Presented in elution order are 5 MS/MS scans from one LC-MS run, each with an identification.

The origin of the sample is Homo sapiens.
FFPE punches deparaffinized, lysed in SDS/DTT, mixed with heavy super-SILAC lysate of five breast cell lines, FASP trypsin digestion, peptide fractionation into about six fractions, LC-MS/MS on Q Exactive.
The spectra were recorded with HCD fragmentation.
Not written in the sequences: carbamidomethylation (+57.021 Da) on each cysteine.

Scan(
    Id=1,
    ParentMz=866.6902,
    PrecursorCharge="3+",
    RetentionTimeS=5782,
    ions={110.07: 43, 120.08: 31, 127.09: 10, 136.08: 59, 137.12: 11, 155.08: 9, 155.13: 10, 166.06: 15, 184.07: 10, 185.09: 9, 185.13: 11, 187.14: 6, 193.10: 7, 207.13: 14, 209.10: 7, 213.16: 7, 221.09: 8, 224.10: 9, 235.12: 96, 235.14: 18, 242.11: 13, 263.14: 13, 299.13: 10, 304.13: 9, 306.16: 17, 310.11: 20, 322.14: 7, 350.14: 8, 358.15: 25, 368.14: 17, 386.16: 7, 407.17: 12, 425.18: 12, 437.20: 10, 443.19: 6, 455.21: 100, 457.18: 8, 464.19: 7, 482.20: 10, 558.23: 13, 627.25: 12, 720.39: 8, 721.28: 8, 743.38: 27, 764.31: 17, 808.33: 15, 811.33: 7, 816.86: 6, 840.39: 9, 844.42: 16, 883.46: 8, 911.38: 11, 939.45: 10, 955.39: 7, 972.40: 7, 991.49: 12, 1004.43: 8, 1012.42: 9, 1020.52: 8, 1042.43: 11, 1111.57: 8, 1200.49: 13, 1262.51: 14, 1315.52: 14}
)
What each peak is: {"immonium H": 110.07, "immonium F": 120.08, "immonium Y": 136.08, "b3-H2O": 184.07, "y2": 221.09, "SGP-H2O internal": 224.10, "SGP internal": 242.11, "b4": 299.13, "PHA internal": 306.16, "HGD internal": 310.11, "DPH internal": 350.14, "y3": 358.15, "b5": 386.16, "HGDP internal": 407.17, "b6-H2O": 425.18, "y4-H2O": 437.20, "b6": 443.19, "y4": 455.21, "b7-H2O": 482.20, "y6": 627.25, "y7": 764.31, "b12-H2O": 811.33, "y8": 911.38, "y9": 1012.42, "y11": 1262.51}
Best hit: GSGPSGGSGGGAN(deam)GTSFSYTFHGDPHAM (prob. 90%)
Cleavages seen: 11 of 27; Source protein: DnaJ homolog subfamily B member 1 (DNAJB1, P25685); Neutral mass: 2597.049 Da

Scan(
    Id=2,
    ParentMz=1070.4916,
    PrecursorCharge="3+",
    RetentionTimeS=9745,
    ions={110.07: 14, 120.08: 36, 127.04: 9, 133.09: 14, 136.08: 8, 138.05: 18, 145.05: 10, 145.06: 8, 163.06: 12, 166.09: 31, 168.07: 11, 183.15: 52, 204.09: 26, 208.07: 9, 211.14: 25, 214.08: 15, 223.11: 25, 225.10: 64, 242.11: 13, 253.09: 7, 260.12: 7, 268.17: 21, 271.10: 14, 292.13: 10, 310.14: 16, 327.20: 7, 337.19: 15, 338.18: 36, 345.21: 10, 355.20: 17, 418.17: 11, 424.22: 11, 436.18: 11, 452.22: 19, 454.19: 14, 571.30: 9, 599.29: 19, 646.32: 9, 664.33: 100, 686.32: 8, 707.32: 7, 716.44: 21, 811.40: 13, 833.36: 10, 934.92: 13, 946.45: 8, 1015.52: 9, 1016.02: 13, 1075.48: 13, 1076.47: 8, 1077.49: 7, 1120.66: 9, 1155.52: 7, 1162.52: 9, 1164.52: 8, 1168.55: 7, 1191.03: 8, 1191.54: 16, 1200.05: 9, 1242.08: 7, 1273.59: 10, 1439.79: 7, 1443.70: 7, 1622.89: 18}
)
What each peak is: {"immonium H": 110.07, "immonium F": 120.08, "GS internal": 145.06, "y1": 166.09, "PI-CO internal": 183.15, "PI internal": 211.14, "y2": 223.11, "b2": 225.10, "PIG internal": 268.17, "y3-H2O": 292.13, "y3": 310.14, "b3": 338.18, "PIGS internal": 355.20, "y5-H2O": 436.18, "b4": 452.22, "y5": 454.19, "a5": 571.30, "b5": 599.29, "y7-H2O": 646.32, "y7": 664.33, "b6": 686.32, "y8": 811.40, "b7": 833.36, "b16++": 934.92, "b8": 946.45, "b9": 1075.48, "b19++": 1077.49, "b21-H2O++": 1155.52, "b10": 1162.52, "b21++": 1164.52, "b22-H2O++": 1191.03, "b22++": 1200.05, "b23++": 1273.59, "b13": 1443.70}
Best hit: SHLNFSM(ox)LESPALHCQPSTSSAFPIGSSGF (prob. 99%)
Cleavages seen: 19 of 29; Source protein: Nuclear pore complex protein Nup153 (NUP153, P49790); Neutral mass: 3208.453 Da

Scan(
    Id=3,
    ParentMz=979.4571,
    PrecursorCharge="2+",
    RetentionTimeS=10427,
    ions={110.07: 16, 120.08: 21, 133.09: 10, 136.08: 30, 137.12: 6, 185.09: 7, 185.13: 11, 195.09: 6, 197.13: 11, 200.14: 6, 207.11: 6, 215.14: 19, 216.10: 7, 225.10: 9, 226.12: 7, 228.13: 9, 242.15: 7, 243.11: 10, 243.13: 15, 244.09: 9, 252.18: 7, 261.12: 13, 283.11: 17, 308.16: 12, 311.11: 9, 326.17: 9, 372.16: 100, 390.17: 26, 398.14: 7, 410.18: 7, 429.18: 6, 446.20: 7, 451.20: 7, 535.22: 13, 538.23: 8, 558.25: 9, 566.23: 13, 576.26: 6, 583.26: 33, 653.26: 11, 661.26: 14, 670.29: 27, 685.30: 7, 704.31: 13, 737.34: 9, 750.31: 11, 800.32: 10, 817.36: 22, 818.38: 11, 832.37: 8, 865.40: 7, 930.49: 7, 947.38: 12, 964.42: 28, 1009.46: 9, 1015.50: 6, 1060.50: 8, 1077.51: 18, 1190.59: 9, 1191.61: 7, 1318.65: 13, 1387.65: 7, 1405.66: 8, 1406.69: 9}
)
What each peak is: {"immonium H": 110.07, "immonium F": 120.08, "immonium Y": 136.08, "AL internal": 185.13, "HG internal": 195.09, "a2": 215.14, "SGA internal": 216.10, "SH internal": 225.10, "GAL internal": 242.15, "y2-H2O": 243.11, "b2": 243.13, "y2-NH3": 244.09, "y2": 261.12, "M(ox)Y-CO internal": 283.11, "M(ox)Y internal": 311.11, "b3-CH4SO": 326.17, "b3-H2O": 372.16, "b3": 390.17, "M(ox)YS internal": 398.14, "SHGQ internal": 410.18, "y4-NH3": 429.18, "y4": 446.20, "HGQQ internal": 451.20, "b4-H2O": 535.22, "y5-NH3": 566.23, "b5-CH4SO": 576.26, "y5": 583.26, "y6-NH3": 653.26, "y6": 670.29, "b7-H2O": 750.31, "y7-NH3": 800.32, "y7": 817.36, "b9-CH4SO": 930.49, "y8": 964.42, "y9-NH3": 1060.50, "y9": 1077.51, "y10": 1190.59, "y12": 1318.65, "y13-H2O": 1387.65, "y13": 1405.66}
Best hit: ELM(ox)YSGALLFFSHGQQN (prob. 99%)
Cleavages seen: 12 of 16; Source protein: Golgi to ER traffic protein 4 homolog (GET4, Q7L5D6); Neutral mass: 1956.900 Da

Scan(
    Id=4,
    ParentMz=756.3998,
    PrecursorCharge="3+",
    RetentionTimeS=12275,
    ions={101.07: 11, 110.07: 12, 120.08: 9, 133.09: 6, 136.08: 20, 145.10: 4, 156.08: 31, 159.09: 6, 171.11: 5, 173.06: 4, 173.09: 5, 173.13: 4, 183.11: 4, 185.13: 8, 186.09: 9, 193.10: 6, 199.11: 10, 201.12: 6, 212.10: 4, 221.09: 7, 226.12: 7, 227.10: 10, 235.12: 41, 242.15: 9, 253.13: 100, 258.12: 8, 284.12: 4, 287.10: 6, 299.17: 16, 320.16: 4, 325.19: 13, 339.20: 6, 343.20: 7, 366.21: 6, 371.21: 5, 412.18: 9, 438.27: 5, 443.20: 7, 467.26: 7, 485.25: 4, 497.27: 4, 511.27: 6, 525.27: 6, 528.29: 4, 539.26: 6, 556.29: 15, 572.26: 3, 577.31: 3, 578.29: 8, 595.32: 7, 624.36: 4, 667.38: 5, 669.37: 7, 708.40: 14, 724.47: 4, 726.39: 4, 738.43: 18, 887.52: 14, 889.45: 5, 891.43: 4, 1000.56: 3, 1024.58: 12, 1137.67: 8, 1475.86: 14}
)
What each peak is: {"immonium Q": 101.07, "immonium H": 110.07, "immonium Y": 136.08, "TA-CO internal": 145.10, "y1": 156.08, "immonium W": 159.09, "b2": 171.11, "DG internal": 173.06, "TA internal": 173.09, "VT-CO internal": 173.13, "VT-H2O internal": 183.11, "AI internal": 185.13, "GQ internal": 186.09, "GY-CO internal": 193.10, "VT internal": 201.12, "GY internal": 221.09, "y2-H2O": 235.12, "LQ internal": 242.15, "y2": 253.13, "WA internal": 258.12, "DGN internal": 287.10, "b3": 299.17, "GYV internal": 320.16, "LQT-H2O internal": 325.19, "LQT internal": 343.20, "y3": 366.21, "WAI internal": 371.21, "GQWA internal": 443.20, "y4": 467.26, "b4": 485.25, "a5": 528.29, "b5-NH3": 539.26, "b5": 556.29, "y5-H2O": 577.31, "y5-NH3": 578.29, "y5": 595.32, "b6": 669.37, "y6": 708.40, "b7": 726.39, "b8": 889.45}
Best hit: LGQWAIGYVTADGNILQTIPH (prob. 99%)
Cleavages seen: 13 of 20; Source protein: E3 ubiquitin-protein ligase CBL (CBL, P22681); Neutral mass: 2266.178 Da

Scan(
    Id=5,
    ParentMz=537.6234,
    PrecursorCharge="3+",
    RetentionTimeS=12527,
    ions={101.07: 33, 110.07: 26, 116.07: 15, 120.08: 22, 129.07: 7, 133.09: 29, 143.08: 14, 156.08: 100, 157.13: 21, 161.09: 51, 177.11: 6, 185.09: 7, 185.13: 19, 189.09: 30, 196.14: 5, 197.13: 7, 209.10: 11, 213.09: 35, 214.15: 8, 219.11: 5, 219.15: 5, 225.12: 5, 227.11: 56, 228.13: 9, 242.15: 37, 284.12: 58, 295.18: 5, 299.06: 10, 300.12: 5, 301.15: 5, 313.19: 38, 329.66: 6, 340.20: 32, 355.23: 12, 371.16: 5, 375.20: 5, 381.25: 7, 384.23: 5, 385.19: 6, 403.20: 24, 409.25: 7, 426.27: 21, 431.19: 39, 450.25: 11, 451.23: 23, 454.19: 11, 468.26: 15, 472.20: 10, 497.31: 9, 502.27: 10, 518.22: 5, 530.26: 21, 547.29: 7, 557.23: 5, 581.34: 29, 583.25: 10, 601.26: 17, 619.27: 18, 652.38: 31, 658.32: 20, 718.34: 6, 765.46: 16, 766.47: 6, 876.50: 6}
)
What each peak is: {"immonium Q": 101.07, "immonium H": 110.07, "immonium F": 120.08, "y1": 156.08, "LA-CO internal": 157.13, "a2": 161.09, "SP internal": 185.09, "LA internal": 185.13, "b2": 189.09, "y2-H2O": 209.10, "PD internal": 213.09, "QL-CO internal": 214.15, "AF internal": 219.11, "y2": 227.11, "VQ internal": 228.13, "QL internal": 242.15, "PDA internal": 284.12, "SPD internal": 300.12, "QLA internal": 313.19, "y3": 340.20, "LQL internal": 355.23, "SPDA internal": 371.16, "FVQ internal": 375.20, "QLAL internal": 426.27, "PDAF internal": 431.19, "y4-H2O": 450.25, "y4-NH3": 451.23, "b5-H2O": 454.19, "y4": 468.26, "b5": 472.20, "PDAFV internal": 530.26, "y5": 581.34, "b6-H2O": 601.26, "b6": 619.27, "y6": 652.38, "PDAFVQ internal": 658.32, "b7": 718.34, "y7": 765.46, "y8-NH3": 876.50}
Best hit: TSPDAFVQLALQLAH (prob. 98%)
Cleavages seen: 11 of 14; Neutral mass: 1609.848 Da